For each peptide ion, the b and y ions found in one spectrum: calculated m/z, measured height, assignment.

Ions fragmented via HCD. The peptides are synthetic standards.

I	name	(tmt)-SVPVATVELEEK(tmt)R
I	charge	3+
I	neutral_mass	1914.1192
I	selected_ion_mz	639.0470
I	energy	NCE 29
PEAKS
(175.12 14%) [y1], (266.69 39%) [y2++]
(317.20 11%) [b1], (331.21 17%) [y3++]
(416.27 37%) [b2], (452.28 48%) [y5++]
(566.33 3%) [y7++], (612.39 8%) [b4]
(652.37 4%) [y9++], (683.43 15%) [b5]
(750.44 100%) [y11++], (784.48 10%) [b6]
(799.97 18%) [y12++], (871.01 38%) [b12++]
(883.55 4%) [b7], (903.55 4%) [y5]
(1012.59 24%) [b8], (1254.71 5%) [b10]
(1383.76 9%) [b11]

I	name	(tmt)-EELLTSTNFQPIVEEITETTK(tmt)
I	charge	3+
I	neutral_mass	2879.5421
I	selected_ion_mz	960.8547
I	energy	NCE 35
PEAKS
(376.28 76%) [y1], (477.32 57%) [y2]
(488.26 16%) [b2], (578.37 77%) [y3]
(601.34 31%) [b3], (707.41 49%) [y4]
(714.42 65%) [b4], (808.46 100%) [y5]
(815.47 47%) [b5], (902.50 31%) [b6]
(921.55 36%) [y6], (1003.55 13%) [b7]
(1050.59 22%) [y7], (1117.59 44%) [b8]
(1179.63 36%) [y8], (1264.66 27%) [b9]
(1278.70 19%) [y9], (1391.78 9%) [y10]
(1392.72 93%) [b10], (1488.84 41%) [y11]

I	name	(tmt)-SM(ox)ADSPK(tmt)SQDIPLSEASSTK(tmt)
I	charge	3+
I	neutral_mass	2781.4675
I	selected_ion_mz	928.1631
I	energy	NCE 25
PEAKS
(761.38 100%) [b10++], (817.93 100%) [b11++]
(1067.09 50%) [y16++], (1148.64 50%) [y9]

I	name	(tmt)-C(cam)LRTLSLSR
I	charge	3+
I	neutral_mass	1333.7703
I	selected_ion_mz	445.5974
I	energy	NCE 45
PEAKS
(175.12 100%) [y1], (262.15 19%) [y2]
(330.20 13%) [b3++], (375.24 13%) [y3]
(380.72 7%) [b4++], (390.20 93%) [b1]
(437.26 6%) [b5++], (462.27 51%) [y4]
(473.30 4%) [y8++], (480.78 10%) [b6++]
(503.28 24%) [b2], (575.35 22%) [y5]
(659.39 5%) [b3], (676.40 24%) [y6]
(873.52 1%) [b5], (960.55 2%) [b6]

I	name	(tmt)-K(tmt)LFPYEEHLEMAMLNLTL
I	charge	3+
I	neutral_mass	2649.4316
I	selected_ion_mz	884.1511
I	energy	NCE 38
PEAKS
(132.10 5%) [y1], (233.15 21%) [y2]
(294.22 3%) [b1++], (350.76 9%) [b2++]
(424.29 21%) [b3++], (554.35 9%) [b5++]
(587.43 9%) [b1], (618.87 26%) [b6++]
(683.39 100%) [b7++], (700.51 9%) [b2]
(751.92 83%) [b8++], (808.47 34%) [b9++]
(847.58 14%) [b3], (872.99 84%) [b10++]
(938.51 31%) [b11++], (974.03 40%) [b12++]
(1039.55 9%) [b13++], (1096.09 3%) [b14++]
(1236.74 7%) [b6], (1365.78 16%) [b7]

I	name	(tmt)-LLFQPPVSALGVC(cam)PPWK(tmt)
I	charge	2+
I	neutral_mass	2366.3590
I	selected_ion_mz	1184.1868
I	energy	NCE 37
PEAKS
(343.25 43%) [b1], (376.28 18%) [y1]
(456.34 52%) [b2], (562.36 5%) [y2]
(603.41 51%) [b3], (659.41 20%) [y3]
(731.47 76%) [b4], (756.46 100%) [y4]
(818.96 10%) [y13++], (828.52 3%) [b5]
(916.49 26%) [y5], (1015.56 3%) [y6]
(1024.64 3%) [b7], (1072.58 10%) [y7]
(1111.67 3%) [b8], (1182.71 3%) [b9]
(1185.67 4%) [y8], (1256.70 1%) [y9]
(1295.79 1%) [b10], (1343.73 2%) [y10]
(1352.81 2%) [b11], (1451.88 1%) [b12]
(1539.86 2%) [y12], (1636.91 5%) [y13]